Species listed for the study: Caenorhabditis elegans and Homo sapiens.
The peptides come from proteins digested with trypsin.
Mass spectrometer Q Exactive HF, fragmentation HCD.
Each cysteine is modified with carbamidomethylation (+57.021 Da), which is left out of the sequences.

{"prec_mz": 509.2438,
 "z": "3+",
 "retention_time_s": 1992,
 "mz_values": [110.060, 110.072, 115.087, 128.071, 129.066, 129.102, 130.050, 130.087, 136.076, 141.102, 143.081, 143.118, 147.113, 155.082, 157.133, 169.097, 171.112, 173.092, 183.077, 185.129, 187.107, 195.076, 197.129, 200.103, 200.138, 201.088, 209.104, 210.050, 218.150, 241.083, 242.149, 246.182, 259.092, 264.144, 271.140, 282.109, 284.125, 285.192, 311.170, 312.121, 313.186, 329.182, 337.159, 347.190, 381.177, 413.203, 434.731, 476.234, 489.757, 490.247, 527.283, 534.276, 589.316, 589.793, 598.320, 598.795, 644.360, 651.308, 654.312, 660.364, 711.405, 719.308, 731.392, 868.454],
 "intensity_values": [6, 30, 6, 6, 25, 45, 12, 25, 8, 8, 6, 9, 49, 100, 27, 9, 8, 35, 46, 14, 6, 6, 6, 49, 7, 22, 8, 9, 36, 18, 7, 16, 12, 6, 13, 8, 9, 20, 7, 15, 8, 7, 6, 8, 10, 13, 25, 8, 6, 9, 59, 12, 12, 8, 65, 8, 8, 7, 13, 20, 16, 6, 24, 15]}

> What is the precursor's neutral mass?
A neutral mass of 1524.710 Da follows from (m/z − 1.00728) × 3.

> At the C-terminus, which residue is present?
That is lysine (K).

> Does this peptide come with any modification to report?
No, nothing to report.

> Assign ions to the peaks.
* 110.07 = imm. H
* 129.10 = y1-H2O
* 130.09 = y1-NH3
* 147.11 = y1
* 173.09 = a2
* 183.08 = b2-H2O
* 200.14 = y2-H2O
* 201.09 = b2
* 218.15 = y2
* 312.12 = b3-H2O
* 329.18 = y3-H2O
* 337.16 = int(AQH)
* 347.19 = y3
* 434.73 = y8++
* 476.23 = y4
* 489.76 = y9-H2O++
* 490.25 = y9-NH3++
* 534.28 = y10++
* 589.32 = y5
* 589.79 = y11-H2O++
* 598.80 = y11++
* 654.31 = y12-H2O++
* 660.36 = y6
* 731.39 = y7
* 868.45 = y8

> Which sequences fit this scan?
EAEEAQHAALEEAK
Confidence: 99%

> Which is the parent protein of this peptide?
Asparagine--tRNA ligase, cytoplasmic (nars-1, Q19722, Caenorhabditis elegans), residues 82 to 95.

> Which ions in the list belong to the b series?
b2.

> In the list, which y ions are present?
y1, y2, y3, y4, y5, y6, y7, y8, y10 and y11.

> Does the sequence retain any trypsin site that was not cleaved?
None.